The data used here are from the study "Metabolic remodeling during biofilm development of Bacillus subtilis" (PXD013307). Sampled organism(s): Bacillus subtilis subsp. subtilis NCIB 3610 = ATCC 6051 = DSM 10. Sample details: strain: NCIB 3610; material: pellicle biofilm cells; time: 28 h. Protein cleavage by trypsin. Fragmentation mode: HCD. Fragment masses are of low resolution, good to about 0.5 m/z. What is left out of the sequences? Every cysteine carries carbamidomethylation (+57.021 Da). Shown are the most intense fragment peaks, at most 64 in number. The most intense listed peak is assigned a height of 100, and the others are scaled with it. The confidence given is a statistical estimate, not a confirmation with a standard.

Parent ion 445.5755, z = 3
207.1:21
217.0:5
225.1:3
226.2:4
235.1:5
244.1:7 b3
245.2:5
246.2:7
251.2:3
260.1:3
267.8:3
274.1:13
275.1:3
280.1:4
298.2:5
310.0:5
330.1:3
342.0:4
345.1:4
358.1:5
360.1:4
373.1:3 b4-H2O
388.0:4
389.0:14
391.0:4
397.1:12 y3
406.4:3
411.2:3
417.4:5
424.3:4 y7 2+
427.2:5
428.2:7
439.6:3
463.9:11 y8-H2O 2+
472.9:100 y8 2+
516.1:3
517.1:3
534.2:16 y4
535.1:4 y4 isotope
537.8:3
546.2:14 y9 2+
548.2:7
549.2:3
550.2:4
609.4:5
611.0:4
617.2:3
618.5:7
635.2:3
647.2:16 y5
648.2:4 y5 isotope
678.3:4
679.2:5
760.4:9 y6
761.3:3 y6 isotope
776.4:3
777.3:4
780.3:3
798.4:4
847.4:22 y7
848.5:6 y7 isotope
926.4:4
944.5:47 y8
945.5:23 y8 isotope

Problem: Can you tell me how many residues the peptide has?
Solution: Its length is 12 residues.

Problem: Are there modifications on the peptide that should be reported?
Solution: No reportable modification.

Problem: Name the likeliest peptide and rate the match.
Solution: VGSFPSILHSYK (0.99)

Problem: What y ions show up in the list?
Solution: y3, y4, y5, y6, y7, y8 and y9.

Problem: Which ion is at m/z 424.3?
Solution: The peak at m/z 424.3 belongs to y7 2+, i.e. the last 7 residues (SILHSYK), charge 2+.

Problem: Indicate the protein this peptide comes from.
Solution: Actin-like segregation protein (alfA, S5DTP8), residues 26 to 37.

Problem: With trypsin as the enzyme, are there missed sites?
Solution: No, none.